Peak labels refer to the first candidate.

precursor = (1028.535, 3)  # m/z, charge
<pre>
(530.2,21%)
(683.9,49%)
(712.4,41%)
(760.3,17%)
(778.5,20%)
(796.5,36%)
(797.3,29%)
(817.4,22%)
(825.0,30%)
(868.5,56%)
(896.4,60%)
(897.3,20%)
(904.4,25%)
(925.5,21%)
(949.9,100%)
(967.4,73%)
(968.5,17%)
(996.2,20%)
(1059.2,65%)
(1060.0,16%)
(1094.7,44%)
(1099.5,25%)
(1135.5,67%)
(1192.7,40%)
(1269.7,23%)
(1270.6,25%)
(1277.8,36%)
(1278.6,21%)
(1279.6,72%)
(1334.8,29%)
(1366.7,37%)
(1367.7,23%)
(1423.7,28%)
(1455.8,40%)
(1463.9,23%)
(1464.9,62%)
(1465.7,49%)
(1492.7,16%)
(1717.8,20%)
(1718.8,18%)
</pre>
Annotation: 817.4 -> y5 | 1099.5 -> y8 | 1269.7 -> y10 | 1366.7 -> y11 | 683.9 -> y11²⁺ | 1423.7 -> y12 | 796.5 -> y14²⁺ | 825.0 -> y15²⁺ | 868.5 -> y16²⁺ | 925.5 -> y18²⁺ | 1059.2 -> y21²⁺ | 1094.7 -> y22²⁺ | 1277.8 -> y26²⁺ | 1334.8 -> y28²⁺ | 530.2 -> b4 | 896.4 -> b8 | 967.4 -> b9 | 1492.7 -> b16 | 1717.8 -> b19 | 712.4 -> y12²⁺ or a6 | 897.3 -> b8 M+1 | 968.5 -> b9 M+1 | 1367.7 -> y11 M+1 | 1718.8 -> b19 M+1
Possible identities:
1. (tmt)-GEGGPP(ox)GVAGPP(ox)GGSGPAGPP(ox)GPQGVK(tmt)GER | 0.60
Measured neutral mass: 3082.583 Da

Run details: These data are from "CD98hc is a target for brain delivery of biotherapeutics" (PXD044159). The sample derives from Homo sapiens. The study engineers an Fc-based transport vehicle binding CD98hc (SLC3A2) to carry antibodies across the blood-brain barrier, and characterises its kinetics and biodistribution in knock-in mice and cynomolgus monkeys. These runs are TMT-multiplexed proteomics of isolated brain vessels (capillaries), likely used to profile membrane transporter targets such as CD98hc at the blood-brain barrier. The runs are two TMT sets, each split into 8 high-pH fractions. Proteolysis was carried out with trypsin. The instrument was Orbitrap Fusion, and the fragmentation method was CID. MS2 resolution: low (0.5 m/z tolerance).